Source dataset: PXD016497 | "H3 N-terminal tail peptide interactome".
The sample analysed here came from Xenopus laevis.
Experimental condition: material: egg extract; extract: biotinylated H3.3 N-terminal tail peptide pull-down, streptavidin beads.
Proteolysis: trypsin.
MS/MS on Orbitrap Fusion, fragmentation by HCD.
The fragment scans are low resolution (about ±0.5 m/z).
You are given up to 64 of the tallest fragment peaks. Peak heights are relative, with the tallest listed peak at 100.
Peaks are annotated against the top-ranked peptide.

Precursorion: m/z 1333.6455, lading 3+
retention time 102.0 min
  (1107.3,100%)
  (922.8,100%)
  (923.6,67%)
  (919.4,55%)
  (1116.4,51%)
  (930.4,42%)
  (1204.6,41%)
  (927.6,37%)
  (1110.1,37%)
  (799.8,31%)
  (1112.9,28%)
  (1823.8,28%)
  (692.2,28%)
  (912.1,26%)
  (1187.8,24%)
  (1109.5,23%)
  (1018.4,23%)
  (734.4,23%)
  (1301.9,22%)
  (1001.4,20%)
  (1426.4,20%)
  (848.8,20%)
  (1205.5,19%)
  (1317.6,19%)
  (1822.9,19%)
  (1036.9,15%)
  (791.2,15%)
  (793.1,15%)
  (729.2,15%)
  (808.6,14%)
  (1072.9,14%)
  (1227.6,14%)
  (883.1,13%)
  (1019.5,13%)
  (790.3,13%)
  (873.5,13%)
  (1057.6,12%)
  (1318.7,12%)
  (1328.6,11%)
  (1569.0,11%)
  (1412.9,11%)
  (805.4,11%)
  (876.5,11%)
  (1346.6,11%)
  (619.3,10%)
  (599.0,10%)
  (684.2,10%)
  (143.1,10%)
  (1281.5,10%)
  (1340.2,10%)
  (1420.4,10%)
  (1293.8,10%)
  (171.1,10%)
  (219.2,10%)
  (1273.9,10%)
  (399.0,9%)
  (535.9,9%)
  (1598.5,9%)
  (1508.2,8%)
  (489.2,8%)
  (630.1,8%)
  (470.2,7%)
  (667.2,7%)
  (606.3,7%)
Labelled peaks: 489.2: y4+, 734.4: y7+, 919.4: y9+, 1018.4: y10+, 1204.6: y11+, 1317.6: y12+, 1822.9: y17+, 912.1: y17++, 171.1: b2+, 729.2: b7+, 1001.4: b10+, 1569.0: b30++, 1110.1: y21-H2O++, 143.1: a2+, 1019.5: y10+ 13C, 1205.5: y11+ 13C, 1318.7: y12+ 13C
Call: AVEVDNTASNLNSNDAFVLTTPSASYLWVGQGSTNVEK, probability 90%
Precursor error: -0.9 ppm; Cleavages seen: 11 of 37; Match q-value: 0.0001; Precursor neutral mass: 3997.915 Da; Residues whose order the peaks leave open: A1-V2, E3-T7, A8-N10, L11-T21, P22-Y26, G32-T34, N35-K38